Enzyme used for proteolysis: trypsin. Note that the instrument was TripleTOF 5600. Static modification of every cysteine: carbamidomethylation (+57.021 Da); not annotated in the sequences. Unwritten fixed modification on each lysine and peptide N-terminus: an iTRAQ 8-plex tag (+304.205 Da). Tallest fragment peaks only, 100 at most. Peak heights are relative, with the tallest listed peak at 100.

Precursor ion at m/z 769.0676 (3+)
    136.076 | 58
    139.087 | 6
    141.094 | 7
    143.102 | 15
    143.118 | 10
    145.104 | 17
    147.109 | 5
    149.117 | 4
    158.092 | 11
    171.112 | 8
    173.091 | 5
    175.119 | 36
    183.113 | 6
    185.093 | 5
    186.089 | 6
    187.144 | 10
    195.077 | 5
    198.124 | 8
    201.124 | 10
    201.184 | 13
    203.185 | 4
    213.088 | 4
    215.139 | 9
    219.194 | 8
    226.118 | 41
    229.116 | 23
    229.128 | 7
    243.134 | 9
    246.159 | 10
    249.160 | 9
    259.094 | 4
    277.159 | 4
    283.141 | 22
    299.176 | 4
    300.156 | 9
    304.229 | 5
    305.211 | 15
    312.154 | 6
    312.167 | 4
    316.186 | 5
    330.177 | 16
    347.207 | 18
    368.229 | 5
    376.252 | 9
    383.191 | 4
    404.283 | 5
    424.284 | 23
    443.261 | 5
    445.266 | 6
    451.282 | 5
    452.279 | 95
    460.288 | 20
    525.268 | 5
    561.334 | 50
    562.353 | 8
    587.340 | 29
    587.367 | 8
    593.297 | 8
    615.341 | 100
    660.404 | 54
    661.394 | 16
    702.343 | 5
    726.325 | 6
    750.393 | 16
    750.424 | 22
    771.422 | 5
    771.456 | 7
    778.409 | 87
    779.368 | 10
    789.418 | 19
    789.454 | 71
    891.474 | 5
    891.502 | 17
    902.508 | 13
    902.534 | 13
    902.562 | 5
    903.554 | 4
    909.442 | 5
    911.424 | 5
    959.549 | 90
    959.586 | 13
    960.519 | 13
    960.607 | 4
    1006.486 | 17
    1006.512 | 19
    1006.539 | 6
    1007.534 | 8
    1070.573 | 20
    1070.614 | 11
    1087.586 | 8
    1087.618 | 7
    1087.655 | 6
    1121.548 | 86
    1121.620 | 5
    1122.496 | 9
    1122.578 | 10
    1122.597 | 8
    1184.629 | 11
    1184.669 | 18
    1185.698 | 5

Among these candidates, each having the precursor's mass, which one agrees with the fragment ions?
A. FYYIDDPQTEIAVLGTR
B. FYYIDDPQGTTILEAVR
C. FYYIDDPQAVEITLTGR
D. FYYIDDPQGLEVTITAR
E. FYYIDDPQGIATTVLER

D

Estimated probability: 0.99
Ion assignments: 615.341 = b2, 452.279 = b1, 959.549 = y9, 778.409 = b3, 1121.548 = b6, 789.454 = y7, 136.076 = imm. Y, 660.404 = y6, 561.334 = y5, 226.118 = int. PQ, 175.119 = y1, 587.340 = a2, 424.284 = a1, 283.141 = int. PQG, 750.424 = a3, 1070.573 = y10-NH3, 460.288 = y4, 1006.512 = b5, 1184.669 = y11, 347.207 = y3, 891.502 = b4, 330.177 = y3-NH3, 305.211 = intact tag, 902.534 = y8, 158.092 = y1-NH3, 201.124 = int. VT, 246.159 = y2, 187.144 = int. TI-CO, 143.118 = int. GL-CO, 243.134 = int. LE, 300.156 = int. GLE, 215.139 = int. TI, 171.112 = int. GL, 198.124 = int. PQ-CO, 1087.618 = y10, 229.128 = y2-NH3, 183.113 = int. VT-H2O, 186.089 = int. QG, 173.091 = int. TA, 771.422 = y7-H2O, 185.093 = int. DP-CO, 525.268 = int. PQGLE, 443.261 = y4-NH3, 316.186 = int. TIT, 213.088 = int. DP